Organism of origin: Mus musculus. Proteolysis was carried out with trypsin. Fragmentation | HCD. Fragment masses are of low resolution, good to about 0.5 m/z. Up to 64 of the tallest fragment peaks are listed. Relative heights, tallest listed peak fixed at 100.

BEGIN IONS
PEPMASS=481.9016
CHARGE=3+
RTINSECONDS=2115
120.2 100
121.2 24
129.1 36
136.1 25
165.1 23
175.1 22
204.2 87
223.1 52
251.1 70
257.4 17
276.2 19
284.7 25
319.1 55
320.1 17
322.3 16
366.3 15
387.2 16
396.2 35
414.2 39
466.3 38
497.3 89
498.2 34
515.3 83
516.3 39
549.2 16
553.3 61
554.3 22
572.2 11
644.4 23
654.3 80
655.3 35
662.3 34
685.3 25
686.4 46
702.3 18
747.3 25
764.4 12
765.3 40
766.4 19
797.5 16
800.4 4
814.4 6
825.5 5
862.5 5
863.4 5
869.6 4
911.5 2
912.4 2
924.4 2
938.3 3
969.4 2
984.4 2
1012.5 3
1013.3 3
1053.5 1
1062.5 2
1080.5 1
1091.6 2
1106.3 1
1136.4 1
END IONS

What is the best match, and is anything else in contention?
HIYTFQTSFDGK
Chance of being right: 99%

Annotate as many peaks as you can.
120.2 [imm(F)], 129.1 [y1-H2O], 136.1 [imm(Y)], 204.2 [y2], 223.1 [a2], 251.1 [b2], 319.1 [y3], 387.2 [b6-NH3++ or b6-H2O++], 396.2 [b6++ or b3-H2O], 414.2 [b3], 466.3 [y4], 497.3 [b4-H2O], 498.2 [b4-H2O isotope], 515.3 [b4], 516.3 [b4 isotope], 553.3 [y5], 554.3 [y5 isotope], 644.4 [b5-H2O], 654.3 [y6], 655.3 [y6 isotope], 662.3 [b5], 764.4 [y7-H2O], 912.4 [y8-NH3], 1012.5 [y9-H2O]

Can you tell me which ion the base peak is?
Identity of m/z 120.2: imm(F) - the immonium ion of phenylalanine.